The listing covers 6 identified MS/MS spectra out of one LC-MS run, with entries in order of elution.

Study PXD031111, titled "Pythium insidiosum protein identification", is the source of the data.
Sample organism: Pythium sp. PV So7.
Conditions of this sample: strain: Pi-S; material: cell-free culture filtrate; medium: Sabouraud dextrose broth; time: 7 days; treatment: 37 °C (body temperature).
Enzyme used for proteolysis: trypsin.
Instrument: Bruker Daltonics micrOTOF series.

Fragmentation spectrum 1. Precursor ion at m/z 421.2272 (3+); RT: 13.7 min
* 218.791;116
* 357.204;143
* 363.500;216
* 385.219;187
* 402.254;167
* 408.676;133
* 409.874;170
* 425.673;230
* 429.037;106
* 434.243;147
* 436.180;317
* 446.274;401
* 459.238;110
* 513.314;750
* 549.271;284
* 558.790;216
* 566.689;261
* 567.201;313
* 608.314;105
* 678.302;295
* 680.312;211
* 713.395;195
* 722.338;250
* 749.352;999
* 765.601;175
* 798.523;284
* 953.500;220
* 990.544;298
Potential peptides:
* RDLKAELC(cam)EK	confident, 99%
Error: +8.0 ppm
Cleavages seen: 6 of 9
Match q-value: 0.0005
Protein: protein-disulfide reductase (P43SY_005178, A0AAD5LJ82)
Protein positions: 94-103
Neutral mass: 1260.660 Da
Matched peaks: 357.204 = b6^2, 385.219 = b3, 436.180 = y3, 513.314 = b4, 549.271 = y4, 678.302 = y5, 713.395 = b6, 749.352 = y6, 990.544 = y8

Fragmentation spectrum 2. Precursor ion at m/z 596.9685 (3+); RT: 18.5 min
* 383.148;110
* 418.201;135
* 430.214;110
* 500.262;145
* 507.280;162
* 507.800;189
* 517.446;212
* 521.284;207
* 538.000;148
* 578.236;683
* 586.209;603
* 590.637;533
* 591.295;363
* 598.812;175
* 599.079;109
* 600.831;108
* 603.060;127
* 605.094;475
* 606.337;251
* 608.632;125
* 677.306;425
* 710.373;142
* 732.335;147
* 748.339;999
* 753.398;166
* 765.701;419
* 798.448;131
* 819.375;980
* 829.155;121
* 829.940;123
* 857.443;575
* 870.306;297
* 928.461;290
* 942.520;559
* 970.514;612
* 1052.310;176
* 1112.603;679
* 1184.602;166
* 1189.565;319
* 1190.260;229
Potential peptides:
* DKGKIADEIAAVC(cam)DGAR	fairly confident, 90%
Error: +0.0 ppm
Cleavages seen: 6 of 16
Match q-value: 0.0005
Protein: glucan endo-1,3-beta-D-glucosidase (P43SY_009662, A0AAD5LAH7)
Protein positions: 89-105
Neutral mass: 1787.884 Da
Matched peaks: 418.201 = y4, 521.284 = b10^2, 578.236 = y5, 591.295 = p-NH3^3, 606.337 = b12^2, 677.306 = y6, 710.373 = b7-H2O, 748.339 = y7, 819.375 = y8, 857.443 = b8, 942.520 = a9, 970.514 = b9, 1112.603 = b11

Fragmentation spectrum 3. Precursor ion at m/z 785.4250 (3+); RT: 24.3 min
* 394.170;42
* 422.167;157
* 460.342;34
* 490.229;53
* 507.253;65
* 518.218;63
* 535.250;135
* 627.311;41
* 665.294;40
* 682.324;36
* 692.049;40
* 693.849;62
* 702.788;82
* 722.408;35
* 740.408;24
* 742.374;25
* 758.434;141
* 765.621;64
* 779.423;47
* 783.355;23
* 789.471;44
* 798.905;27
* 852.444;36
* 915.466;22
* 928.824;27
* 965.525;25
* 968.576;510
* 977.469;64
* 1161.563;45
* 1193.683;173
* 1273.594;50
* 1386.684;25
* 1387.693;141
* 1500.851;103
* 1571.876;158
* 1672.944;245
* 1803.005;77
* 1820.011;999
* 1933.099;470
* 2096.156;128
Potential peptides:
* SGNYIFTAGHLPQPIGGDLIVGK	confident, 99%
Error: +4.3 ppm
Cleavages seen: 11 of 22
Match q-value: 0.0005
Protein: Endoribonuclease L-PSP/chorismate mutase-like domain-containing protein (P43SY_005831, A0AAD5LQT4)
Protein positions: 47-69
Neutral mass: 2353.253 Da
Matched peaks: 394.170 = a4, 422.167 = b4, 507.253 = a5, 518.218 = b5-NH3, 535.250 = b5, 665.294 = b6-NH3, 682.324 = b6, 693.849 = b13^2, 722.408 = y14^2, 742.374 = b14^2, 758.434 = y8, 779.423 = p-H2O^3, 783.355 = b7, 798.905 = b15^2, 968.576 = y10, 1161.563 = b11, 1193.683 = y12, 1386.684 = b13, 1500.851 = y15, 1571.876 = y16, 1672.944 = y17, 1803.005 = y18-NH3, 1820.011 = y18, 1933.099 = y19, 2096.156 = y20

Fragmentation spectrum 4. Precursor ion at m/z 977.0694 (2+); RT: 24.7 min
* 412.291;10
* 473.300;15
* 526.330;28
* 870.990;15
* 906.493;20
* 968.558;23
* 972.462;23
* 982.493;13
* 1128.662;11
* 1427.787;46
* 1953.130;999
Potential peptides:
* VLAKNPSDC(cam)LLLGVLNVK	fairly confident, 90%
Error: +5.8 ppm
Cleavages seen: 5 of 17
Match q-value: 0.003
Protein: Elicitin (P43SY_003512, A0AAD5L9D0)
Protein positions: 79-96
Neutral mass: 1952.124 Da
Matched peaks: 412.291 = b4, 473.300 = y4, 526.330 = b5, 870.990 = y16^2, 968.558 = p-NH3^2, 1128.662 = y10, 1427.787 = y13

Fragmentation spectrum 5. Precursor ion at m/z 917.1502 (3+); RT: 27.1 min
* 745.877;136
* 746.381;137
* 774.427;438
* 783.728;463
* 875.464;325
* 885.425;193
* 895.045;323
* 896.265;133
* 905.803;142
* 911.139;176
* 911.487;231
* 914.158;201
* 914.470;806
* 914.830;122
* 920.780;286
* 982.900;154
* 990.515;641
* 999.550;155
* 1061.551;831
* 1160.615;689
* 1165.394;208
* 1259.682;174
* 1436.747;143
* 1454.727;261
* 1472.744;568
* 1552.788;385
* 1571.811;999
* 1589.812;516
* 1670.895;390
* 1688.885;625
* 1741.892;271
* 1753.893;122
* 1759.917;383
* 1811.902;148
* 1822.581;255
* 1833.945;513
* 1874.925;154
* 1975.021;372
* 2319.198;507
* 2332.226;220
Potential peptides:
* EASQLDQLKQFTTVVADTGDIASIAK	fairly confident, 90%
Error: +3.9 ppm
Cleavages seen: 6 of 25
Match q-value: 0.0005
Protein: Transaldolase (P43SY_006196, A0AAD5LJ04)
Protein positions: 11-36
Neutral mass: 2748.429 Da
Matched peaks: 745.877 = b13^2, 746.381 = b13^2 13C, 774.427 = y8, 885.425 = b8, 911.139 = p-H2O^3, 990.515 = y10, 1061.551 = y11, 1160.615 = y12, 1259.682 = y13, 1472.744 = b13-H2O, 1571.811 = b14-H2O, 1589.812 = b14, 1688.885 = b15, 1741.892 = b16-H2O, 1759.917 = b16

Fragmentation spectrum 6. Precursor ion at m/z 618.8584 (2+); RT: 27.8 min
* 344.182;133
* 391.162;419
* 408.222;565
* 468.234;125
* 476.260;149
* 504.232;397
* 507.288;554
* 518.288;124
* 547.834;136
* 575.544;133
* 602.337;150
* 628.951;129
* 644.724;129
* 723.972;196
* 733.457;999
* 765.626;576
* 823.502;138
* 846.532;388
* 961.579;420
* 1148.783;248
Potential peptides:
* AGFDLILVGFGK	fairly confident, 90%
Error: +8.8 ppm
Cleavages seen: 5 of 11
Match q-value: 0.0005
Protein: Peptidase M20 dimerisation domain-containing protein (P43SY_001864, A0AAD5LZX8)
Protein positions: 397-408
Neutral mass: 1235.702 Da
Matched peaks: 391.162 = b4, 408.222 = y4, 507.288 = y5, 733.457 = y7, 846.532 = y8, 961.579 = y9